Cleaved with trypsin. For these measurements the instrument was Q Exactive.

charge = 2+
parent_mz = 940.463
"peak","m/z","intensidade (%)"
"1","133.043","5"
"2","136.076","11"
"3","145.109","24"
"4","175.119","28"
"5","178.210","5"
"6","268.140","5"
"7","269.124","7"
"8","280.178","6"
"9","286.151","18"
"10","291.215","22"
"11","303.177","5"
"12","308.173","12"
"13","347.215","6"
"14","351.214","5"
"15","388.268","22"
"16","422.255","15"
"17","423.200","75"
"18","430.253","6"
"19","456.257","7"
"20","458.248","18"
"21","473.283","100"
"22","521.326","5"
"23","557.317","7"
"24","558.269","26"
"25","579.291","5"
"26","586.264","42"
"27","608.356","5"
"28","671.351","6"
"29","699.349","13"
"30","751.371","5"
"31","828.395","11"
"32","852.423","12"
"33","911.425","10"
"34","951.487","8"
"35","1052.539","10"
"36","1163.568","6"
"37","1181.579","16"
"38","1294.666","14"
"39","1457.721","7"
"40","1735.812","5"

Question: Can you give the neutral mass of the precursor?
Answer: It is 1878.911 Da, since (m/z − 1.00728) × 2 gives that value.

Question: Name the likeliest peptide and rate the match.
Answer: (itraq4)-YDYIETVTYDGIQR
Probability: 0.99

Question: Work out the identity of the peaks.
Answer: y4 = 473.283, b2 = 423.200, b3 = 586.264, y1 = 175.119, a3 = 558.269, whole tag = 145.109, y2-NH3 = 286.151, y10 = 1181.579, y11 = 1294.666, b4 = 699.349, b1 = 308.173, y7 = 852.423, Imm-Y = 136.076, b5 = 828.395, y9 = 1052.539, b6-H2O = 911.425, y8 = 951.487, y12 = 1457.721, y4-NH3 = 456.257, a1 = 280.178, a4 = 671.351, y10-H2O = 1163.568, y2 = 303.177, y6 = 751.371